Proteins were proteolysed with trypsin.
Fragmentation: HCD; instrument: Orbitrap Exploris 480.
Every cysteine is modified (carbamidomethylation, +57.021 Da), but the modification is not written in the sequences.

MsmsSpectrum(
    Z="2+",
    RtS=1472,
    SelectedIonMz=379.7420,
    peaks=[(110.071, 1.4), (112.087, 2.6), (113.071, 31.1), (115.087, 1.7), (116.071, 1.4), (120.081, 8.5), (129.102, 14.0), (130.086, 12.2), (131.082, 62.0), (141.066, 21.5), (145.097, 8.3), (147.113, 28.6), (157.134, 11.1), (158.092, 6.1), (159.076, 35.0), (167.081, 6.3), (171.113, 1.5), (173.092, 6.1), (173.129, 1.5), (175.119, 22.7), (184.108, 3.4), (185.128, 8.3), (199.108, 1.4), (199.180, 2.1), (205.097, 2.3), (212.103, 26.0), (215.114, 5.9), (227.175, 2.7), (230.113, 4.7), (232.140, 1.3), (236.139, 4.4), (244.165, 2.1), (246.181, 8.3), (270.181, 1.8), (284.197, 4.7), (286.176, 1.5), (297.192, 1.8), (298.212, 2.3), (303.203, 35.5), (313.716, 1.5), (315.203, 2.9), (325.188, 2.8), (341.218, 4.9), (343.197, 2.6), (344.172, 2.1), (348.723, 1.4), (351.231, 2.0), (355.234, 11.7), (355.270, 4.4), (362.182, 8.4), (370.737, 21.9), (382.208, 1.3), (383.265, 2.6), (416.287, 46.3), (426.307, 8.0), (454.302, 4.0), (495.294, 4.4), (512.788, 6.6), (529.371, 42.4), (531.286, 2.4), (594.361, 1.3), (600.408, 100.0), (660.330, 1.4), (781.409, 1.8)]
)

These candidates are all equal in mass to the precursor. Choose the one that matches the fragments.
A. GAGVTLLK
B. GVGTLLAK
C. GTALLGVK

C

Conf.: very strong, 99%
Fragment annotation:
129.10: y1-H2O+
130.09: y1-NH3+
131.08: a2+
141.07: b2-H2O+
145.10: internal TA-CO
147.11: y1+
157.13: internal AL-CO
159.08: b2+
171.11: internal LG
173.09: internal TA
185.13: internal AL
199.18: internal LL-CO
212.10: b3-H2O+
227.18: internal LL
230.11: b3+
246.18: y2+
270.18: internal LGV
284.20: internal LLG
286.18: y3-NH3+
298.21: internal ALL
303.20: y3+
315.20: a4+
325.19: b4-H2O+
343.20: b4+
351.23: y7++
355.23: internal ALLG
370.74: parent-H2O++
383.27: internal LLGV
416.29: y4+
495.29: b6-H2O+
529.37: y5+
594.36: b7-H2O+
600.41: y6+